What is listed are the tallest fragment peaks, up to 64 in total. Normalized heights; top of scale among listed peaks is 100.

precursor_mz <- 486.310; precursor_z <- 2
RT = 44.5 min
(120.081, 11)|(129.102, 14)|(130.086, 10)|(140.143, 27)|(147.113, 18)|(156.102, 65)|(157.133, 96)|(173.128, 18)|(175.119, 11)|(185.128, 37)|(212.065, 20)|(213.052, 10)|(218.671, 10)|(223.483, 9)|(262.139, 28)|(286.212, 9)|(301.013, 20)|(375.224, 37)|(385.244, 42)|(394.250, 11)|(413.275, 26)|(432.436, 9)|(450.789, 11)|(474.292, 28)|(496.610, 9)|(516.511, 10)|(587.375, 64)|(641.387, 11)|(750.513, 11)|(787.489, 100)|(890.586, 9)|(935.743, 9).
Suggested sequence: ALK(+72.02)LVLDK 90%
PTMs: lactylation on K3 | Elemental formula: C45H82N10O13 | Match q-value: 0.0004 | Protein: Proliferation-associated protein 2G4 (LOC113205647, A0A6J1SET5) | Precursor neutral mass: 970.605 Da | Order not shown by the fragments: none
Matched peaks: 147.113 is y_1, 262.139 is y_2, 375.224 is y_3, 474.292 is y_4, 587.375 is y_5, 787.489 is y_6, 394.250 is y_6²⁺, 450.789 is y_7²⁺, 185.128 is b_2, 385.244 is b_3, 129.102 is y_1-H2O, 130.086 is y_1-NH3, 157.133 is a_2, 413.275 is internal K(+72.02)LV

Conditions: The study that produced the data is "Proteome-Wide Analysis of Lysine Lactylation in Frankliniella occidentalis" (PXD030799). The sample was taken from Frankliniella sp. BIOUG14947-G11. Sample details: material: whole insect; extract: anti-lactyllysine immunoaffinity enrichment. Protein cleavage by trypsin. The instrument was Q Exactive HF, and the fragmentation method was HCD.